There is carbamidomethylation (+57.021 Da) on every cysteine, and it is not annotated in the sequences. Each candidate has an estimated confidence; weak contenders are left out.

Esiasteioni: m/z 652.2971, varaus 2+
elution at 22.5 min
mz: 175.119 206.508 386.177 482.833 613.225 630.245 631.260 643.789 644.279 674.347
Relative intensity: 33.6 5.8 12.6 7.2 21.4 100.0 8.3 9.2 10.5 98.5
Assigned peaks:
y1: 175.119
b3: 386.177
b5-NH3: 613.225
b5: 630.245
prec-NH3^2: 643.789
y6: 674.347
Sequence: RNDEDPSVTDR
Reliability: 0.90
PTMs: none
Molecular formula: C50H82N18O23
Precursor mass error: -0.3 ppm
Share of listed intensity explained: 90%
Cleavages seen: 3 of 10
Source protein: Lysine--tRNA ligase (lysS, Q9HXU0)
Protein positions: 399-409
Organism: Pseudomonas aeruginosa
Precursor neutral mass: 1302.580 Da
Stretches of unproven order: R1-D3, E4-D5, P6-D10

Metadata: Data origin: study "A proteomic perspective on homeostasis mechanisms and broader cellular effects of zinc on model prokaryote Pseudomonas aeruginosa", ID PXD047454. The biological source of the sample is Pseudomonas aeruginosa PAO1. Conditions of this sample: material: cells; medium: M9 minimal medium; time: 16 h (mid-log phase). Digestion protease: trypsin. The measurements were made on Q Exactive.